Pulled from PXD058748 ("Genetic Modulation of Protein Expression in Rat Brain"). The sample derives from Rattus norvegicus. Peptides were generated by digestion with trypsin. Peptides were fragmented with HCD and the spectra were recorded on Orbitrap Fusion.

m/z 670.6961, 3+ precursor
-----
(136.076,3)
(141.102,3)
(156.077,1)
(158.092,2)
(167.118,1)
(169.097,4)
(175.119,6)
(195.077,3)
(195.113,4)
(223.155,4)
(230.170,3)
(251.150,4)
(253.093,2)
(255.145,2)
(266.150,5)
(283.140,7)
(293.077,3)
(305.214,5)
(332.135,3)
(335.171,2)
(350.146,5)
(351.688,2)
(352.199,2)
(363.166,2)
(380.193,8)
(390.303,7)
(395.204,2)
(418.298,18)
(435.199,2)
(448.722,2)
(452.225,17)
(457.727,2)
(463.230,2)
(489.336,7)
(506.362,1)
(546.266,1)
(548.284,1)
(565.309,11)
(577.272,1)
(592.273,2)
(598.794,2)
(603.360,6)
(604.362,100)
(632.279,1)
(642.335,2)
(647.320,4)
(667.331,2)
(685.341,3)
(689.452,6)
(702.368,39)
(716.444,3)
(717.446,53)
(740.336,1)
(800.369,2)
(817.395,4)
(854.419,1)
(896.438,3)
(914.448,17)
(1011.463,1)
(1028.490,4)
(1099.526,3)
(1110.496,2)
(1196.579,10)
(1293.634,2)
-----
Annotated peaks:
- 175.119: y1+ +R
- 395.204: y3+ +GY
- 452.225: y4+ +G
- 565.309: y5+ +I
- 702.368: y6+ +H
- 351.688: y6++
- 817.395: y7+ +D
- 914.448: y8+ +P
- 457.727: y8++
- 1028.490: y9+ +N
- 1099.526: y10+ +A
- 1196.579: y11+ +P
- 598.794: y11++
- 1293.634: y12+ +P
- 647.320: y12++
- 418.298: b1+ +[+304.2071]-I
- 489.336: b2+ +A
- 604.362: b3+ +D
- 717.446: b4+ +L
- 158.092: y1-NH3+
- 435.199: y4-NH3+
- 548.284: y5-NH3+
- 685.341: y6-NH3+
- 800.369: y7-NH3+
- 896.438: y8-H2O+
- 448.722: y8-H2O++
- 1011.463: y9-NH3+
- 390.303: a1+
- 689.452: a4+
- 141.102: int(PA-CO)
- 167.118: int(PP-CO)
- 169.097: int(PA)
- 195.113: int(PP)
- 223.155: int(HI-CO)
- 251.150: int(HI)
- 253.093: int(DH)
- 266.150: int(PPA)
- 283.140: int(PAN)
- 350.146: int(PDH)
- 380.193: int(PPAN)
- 463.230: int(PDHI)
- 577.272: int(PDHIGG)
- 592.273: int(PPANPD)
- 632.279: int(PANPDH)
- 136.076: imm Y
- 305.214: cleaved tag
Possible sequences:
#1 [+304.2071]-IADLPPANPDHIGGYR 99%
Mods: a TMTpro tag on the N-terminus; Molecular formula: C84[13C]7H141N23[15N]2O26; Monoisotopic mass: 2009.0655 Da; Error: +0.5 ppm; Intensity explained: 91%; Cleavages seen: 14 of 15; From protein: Electrogenic aspartate/glutamate antiporter SLC25A12, mitochondrial (Slc25a12, F1LX07); Taxon: Rattus norvegicus; Observed mass: 2009.066 Da